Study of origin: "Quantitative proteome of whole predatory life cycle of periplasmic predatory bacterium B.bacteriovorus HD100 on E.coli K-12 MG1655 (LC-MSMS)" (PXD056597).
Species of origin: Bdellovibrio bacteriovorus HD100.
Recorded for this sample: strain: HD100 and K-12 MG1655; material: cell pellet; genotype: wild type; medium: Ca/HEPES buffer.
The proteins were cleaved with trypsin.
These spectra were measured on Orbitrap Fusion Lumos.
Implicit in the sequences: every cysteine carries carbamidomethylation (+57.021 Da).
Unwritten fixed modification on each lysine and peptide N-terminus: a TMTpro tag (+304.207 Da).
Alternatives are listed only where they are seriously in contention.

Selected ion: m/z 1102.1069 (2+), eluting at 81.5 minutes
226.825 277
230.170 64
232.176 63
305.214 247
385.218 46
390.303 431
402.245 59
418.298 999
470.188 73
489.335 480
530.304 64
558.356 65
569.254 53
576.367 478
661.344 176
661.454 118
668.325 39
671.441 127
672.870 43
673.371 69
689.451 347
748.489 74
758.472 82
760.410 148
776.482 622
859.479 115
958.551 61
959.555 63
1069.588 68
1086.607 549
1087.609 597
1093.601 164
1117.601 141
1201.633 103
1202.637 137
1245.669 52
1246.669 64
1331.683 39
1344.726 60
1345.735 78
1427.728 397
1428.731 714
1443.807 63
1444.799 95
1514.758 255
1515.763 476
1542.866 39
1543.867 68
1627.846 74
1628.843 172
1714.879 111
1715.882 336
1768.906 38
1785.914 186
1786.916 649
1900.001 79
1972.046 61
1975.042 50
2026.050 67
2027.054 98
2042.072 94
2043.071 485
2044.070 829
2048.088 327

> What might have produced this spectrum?
IASLSPEDQVVVMQNLR
Chance of being right: 99%

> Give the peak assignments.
[(305.214, "tag ion"), (385.218, "y3-NH3"), (390.303, "a1"), (402.245, "y3"), (418.298, "b1"), (470.188, "int PEDQ"), (489.335, "b2"), (530.304, "y4"), (558.356, "b3-H2O"), (569.254, "int PEDQV"), (576.367, "b3"), (661.344, "y5"), (661.454, "a4"), (668.325, "int PEDQVV"), (671.441, "b4-H2O"), (689.451, "b4"), (748.489, "a5"), (758.472, "b5-H2O"), (760.410, "y6"), (776.482, "b5"), (859.479, "y7"), (958.551, "y8"), (959.555, "y8 iso1"), (1069.588, "y9-NH3"), (1086.607, "y9"), (1087.609, "y9 iso1"), (1093.601, "precursor-NH3++"), (1117.601, "b8"), (1201.633, "y10"), (1202.637, "y10 iso1"), (1245.669, "b9"), (1246.669, "b9 iso1"), (1344.726, "b10"), (1345.735, "b10 iso1"), (1427.728, "y12"), (1443.807, "b11"), (1444.799, "b11 iso1"), (1514.758, "y13"), (1542.866, "b12"), (1543.867, "b12 iso1"), (1627.846, "y14"), (1714.879, "y15"), (1785.914, "y16")]

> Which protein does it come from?
Iron-containing redox enzyme family protein (Bd2464, Q6MKD5), residues 174 to 190.

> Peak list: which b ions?
b1, b2, b3, b4, b5, b8, b9, b10, b11 and b12.

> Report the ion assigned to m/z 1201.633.
The identity of the m/z 1201.633 peak is y10: the last 10 residues (DQVVVMQNLR), charge 1+.